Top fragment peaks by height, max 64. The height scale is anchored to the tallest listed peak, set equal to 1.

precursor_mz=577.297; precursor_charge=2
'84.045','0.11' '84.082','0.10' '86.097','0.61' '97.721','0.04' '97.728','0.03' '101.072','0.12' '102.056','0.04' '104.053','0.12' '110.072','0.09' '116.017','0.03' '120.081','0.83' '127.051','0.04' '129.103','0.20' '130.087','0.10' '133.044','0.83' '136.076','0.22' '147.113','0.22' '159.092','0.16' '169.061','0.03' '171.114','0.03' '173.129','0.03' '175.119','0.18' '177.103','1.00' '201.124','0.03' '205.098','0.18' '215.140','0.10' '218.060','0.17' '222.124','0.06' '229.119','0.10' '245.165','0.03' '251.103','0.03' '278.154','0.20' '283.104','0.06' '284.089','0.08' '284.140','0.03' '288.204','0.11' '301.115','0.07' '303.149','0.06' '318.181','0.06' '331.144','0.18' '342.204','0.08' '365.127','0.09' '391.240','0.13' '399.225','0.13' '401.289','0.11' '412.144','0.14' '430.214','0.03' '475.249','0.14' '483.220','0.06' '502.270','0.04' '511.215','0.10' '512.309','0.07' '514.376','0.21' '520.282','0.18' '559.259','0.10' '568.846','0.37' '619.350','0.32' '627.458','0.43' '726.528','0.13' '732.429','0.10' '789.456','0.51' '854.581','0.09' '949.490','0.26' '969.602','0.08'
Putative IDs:
1. GFC[+57.0215]GIVEIMK - secure, 99%
Mods: carbamidomethylation on C3; Elemental formula: C51H84N12O14S2; Explained intensity: 66%; From protein: Vitellogenin (NEMVEDRAFT_v1g205229, A7S177); Precursor neutral mass: 1152.579 Da; Order not fixed by the main ion series: G1-F2
Annotation:
84.045: imm E-18
84.082: imm K-17
86.097: imm L/I
102.056: imm E
104.053: imm M
120.081: imm F
129.103: y1-18
130.087: y1-17
133.044: imm C(cam)
147.113: y1
171.114: int(GI)
177.103: a2
201.124: int(VE-28)
205.098: b2
218.060: int(C[+57.0215]G)
229.119: int(VE)
278.154: y2
331.144: int(C[+57.0215]GI)
342.204: int(IVE)
365.127: b3
391.240: y3
399.225: int(GIVE)
430.214: int(C[+57.0215]GIV)
475.249: y8^2
502.270: y4-18
520.282: y4
619.350: y5
732.429: y6
789.456: y7
949.490: y8

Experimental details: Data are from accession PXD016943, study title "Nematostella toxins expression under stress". Species: Nematostella vectensis. Sample conditions: material: whole polyps (3 females pooled); strain: North Carolina population; treatment: control (20 °C, normal conditions). The sample was digested using trypsin. Fragmentation: HCD; instrument: Q Exactive.